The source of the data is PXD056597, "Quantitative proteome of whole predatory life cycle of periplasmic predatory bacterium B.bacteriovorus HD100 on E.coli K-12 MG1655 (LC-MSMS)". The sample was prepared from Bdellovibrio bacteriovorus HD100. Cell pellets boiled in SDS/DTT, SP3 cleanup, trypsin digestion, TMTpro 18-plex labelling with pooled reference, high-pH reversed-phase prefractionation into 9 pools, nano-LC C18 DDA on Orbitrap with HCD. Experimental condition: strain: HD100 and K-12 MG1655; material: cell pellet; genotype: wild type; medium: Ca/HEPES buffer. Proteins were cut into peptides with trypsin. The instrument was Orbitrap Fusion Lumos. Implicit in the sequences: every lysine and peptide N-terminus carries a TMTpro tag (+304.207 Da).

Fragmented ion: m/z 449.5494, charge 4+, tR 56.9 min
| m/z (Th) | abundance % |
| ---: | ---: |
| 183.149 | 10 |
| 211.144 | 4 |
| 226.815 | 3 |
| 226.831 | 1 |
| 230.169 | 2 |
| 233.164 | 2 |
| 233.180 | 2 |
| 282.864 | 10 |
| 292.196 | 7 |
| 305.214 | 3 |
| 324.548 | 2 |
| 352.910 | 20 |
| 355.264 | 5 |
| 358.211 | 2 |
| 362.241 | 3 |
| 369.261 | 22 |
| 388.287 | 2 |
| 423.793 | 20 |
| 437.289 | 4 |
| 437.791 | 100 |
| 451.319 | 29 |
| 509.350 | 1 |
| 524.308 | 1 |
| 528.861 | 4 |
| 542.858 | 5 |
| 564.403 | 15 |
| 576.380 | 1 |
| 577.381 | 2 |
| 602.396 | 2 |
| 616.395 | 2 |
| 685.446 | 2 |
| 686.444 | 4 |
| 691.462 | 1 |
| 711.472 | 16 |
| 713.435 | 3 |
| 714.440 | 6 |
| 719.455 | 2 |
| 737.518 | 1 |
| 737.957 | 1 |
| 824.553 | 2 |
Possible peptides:
* KHPLFIK (confidence 99%)
Monoisotopic mass: 1794.1701 Da; Precursor error: -0.9 ppm; Matched intensity: 69%; Bonds covered: 6 of 6; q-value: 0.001; Protein match: Motility protein A (motA, Q6MIX4); Order not fixed by the main ion series: none
Annotated peaks:
ion	m/z
y1+	451.319
y2+	564.403
y3+	711.472
y4+	824.553
b1+	737.518
b1++	369.261
b2++	437.791
b2+++	292.196
b3+++	324.548
b4++	542.858
b4+++	362.241
b5++	616.395
PL-CO internal	183.149
PL internal	211.144
PLF internal	358.211
cleaved tag	305.214